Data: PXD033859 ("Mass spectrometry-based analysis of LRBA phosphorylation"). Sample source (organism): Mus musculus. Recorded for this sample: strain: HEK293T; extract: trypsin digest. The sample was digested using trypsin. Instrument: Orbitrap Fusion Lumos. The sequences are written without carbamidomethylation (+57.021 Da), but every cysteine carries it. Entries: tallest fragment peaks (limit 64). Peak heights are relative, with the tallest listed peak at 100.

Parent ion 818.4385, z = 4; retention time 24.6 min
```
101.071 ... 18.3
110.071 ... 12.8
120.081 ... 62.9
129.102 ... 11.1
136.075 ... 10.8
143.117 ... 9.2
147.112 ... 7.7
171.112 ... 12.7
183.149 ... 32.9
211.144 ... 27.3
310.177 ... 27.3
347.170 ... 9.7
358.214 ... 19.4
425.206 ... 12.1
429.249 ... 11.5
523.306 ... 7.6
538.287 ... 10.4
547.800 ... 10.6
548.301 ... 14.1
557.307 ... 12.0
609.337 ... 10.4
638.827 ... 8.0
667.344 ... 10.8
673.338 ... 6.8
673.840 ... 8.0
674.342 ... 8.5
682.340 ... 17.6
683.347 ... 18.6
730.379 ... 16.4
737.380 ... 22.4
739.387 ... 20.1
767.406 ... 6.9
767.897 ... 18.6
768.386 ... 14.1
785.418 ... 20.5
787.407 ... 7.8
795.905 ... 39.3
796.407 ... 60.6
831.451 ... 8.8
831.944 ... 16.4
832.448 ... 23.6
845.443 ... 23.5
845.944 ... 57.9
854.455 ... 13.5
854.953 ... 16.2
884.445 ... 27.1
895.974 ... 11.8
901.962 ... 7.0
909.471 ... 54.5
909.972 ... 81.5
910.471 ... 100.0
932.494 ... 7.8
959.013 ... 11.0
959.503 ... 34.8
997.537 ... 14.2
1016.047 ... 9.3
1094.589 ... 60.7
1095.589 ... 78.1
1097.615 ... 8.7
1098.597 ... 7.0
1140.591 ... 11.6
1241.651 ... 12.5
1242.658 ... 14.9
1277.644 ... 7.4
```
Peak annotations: 147.11 is y1 +K, 310.18 is y2 +Y, 425.21 is y3 +D, 538.29 is y4 +L, 737.38 is y6 +AQ, 884.45 is y7 +F, 997.54 is y8 +L, 1094.59 is y9 +P, 547.80 is y9++, 1241.65 is y10 +F, 171.11 is b2 +AV, 609.34 is b6, 638.83 is b12++, 682.34 is b13++ +S, 767.41 is b15++ +IG, 795.91 is b16++ +G, 845.44 is b17++ +V, 909.47 is b18++ +Q, 959.01 is b19++ +V, 129.10 is y1-H2O, 832.45 is y14-NH3++, 673.34 is b13-H2O++, 673.84 is b13-NH3++, 730.38 is b14-NH3++, 787.41 is b16-NH3++, 143.12 is a2, 347.17 is internal-FAQ, 358.21 is internal-LFP, 429.25 is internal-PLFA, 557.31 is internal-PLFAQ, 101.07 is immonium Q, 110.07 is immonium H, 120.08 is immonium F, 136.08 is immonium Y, 548.30 is y9++ 13C, 674.34 is b13-NH3++ 13C, 796.41 is b16++ 13C, 909.97 is b18++ 13C, 910.47 is b18++ 13C2, 1095.59 is y9 13C, 1242.66 is y10 13C
Putative peptide: AVLTHSIQSAMHSIGGVQVLFPLFAQLDYK
Est. probability: 0.99
PTMs: none | Intensity explained: 72% | Bond coverage: 18 of 29 | Organism: Mus musculus